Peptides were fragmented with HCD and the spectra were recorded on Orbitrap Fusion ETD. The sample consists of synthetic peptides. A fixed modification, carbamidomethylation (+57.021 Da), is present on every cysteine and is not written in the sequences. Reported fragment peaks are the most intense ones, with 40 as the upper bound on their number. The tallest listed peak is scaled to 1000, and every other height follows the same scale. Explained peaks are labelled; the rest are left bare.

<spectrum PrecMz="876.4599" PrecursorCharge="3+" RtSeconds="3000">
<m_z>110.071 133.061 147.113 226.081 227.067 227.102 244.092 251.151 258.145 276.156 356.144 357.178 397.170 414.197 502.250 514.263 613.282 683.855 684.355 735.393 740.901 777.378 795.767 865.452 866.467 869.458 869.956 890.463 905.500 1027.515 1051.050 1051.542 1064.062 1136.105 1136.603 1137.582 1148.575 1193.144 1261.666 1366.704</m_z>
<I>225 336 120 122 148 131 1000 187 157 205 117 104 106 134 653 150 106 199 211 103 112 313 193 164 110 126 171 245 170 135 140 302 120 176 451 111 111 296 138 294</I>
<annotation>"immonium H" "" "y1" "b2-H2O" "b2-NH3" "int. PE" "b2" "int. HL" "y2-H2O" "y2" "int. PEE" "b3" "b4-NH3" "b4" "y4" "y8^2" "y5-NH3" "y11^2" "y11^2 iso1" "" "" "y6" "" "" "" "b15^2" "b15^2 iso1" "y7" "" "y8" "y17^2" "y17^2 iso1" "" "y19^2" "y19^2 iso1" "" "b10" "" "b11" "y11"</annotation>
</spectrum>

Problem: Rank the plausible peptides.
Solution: DQLGLSFHLHLPELHIFQPEEK
Confidence: confident, 99%

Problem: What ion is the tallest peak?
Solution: What appears at m/z 244.092 is b2, namely the first 2 residues (DQ), charge 1+.

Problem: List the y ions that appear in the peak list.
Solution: y1, y2, y4, y6, y7, y8, y11, y17 and y19.